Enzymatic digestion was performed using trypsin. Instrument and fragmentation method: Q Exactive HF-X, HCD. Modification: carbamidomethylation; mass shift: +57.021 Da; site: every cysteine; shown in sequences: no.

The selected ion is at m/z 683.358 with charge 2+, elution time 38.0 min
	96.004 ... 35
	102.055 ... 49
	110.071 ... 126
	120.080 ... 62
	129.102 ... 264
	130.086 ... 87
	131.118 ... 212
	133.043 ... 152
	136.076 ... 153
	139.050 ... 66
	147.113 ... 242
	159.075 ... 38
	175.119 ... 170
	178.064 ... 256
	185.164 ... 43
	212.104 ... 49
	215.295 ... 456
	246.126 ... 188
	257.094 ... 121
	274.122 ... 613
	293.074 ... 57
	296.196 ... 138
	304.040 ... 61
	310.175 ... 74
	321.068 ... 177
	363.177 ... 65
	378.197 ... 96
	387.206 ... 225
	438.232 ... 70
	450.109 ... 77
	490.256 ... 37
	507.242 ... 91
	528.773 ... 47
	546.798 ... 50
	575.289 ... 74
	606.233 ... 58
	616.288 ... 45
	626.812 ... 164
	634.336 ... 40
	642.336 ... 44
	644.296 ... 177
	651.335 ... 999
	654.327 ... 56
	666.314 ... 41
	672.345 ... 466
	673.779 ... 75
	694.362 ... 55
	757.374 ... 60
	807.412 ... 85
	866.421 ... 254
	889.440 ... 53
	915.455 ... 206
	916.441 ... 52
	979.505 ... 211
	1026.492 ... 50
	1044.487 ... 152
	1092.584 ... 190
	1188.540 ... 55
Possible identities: {"LCIIGHPHGAYK": "almost certain"}
Modified residues: only the fixed ones; Matched intensity: 46%; Bond coverage: 9 of 11; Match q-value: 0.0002
Peak annotations: 110.07 (imm H) | 129.10 (y1-18) | 130.09 (y1-17) | 133.04 (imm C(cam)) | 136.08 (imm Y) | 147.11 (y1) | 246.13 (a2) | 274.12 (b2) | 310.18 (y2) | 363.18 (internal-PHGA) | 387.21 (b3) | 438.23 (y4) | 490.26 (y9(2+)) | 528.77 (b10(2+)) | 546.80 (y10(2+)) | 575.29 (y5) | 626.81 (y11(2+)) | 672.35 (y6) | 694.36 (b6) | 866.42 (y8) | 979.51 (y9) | 1092.58 (y10)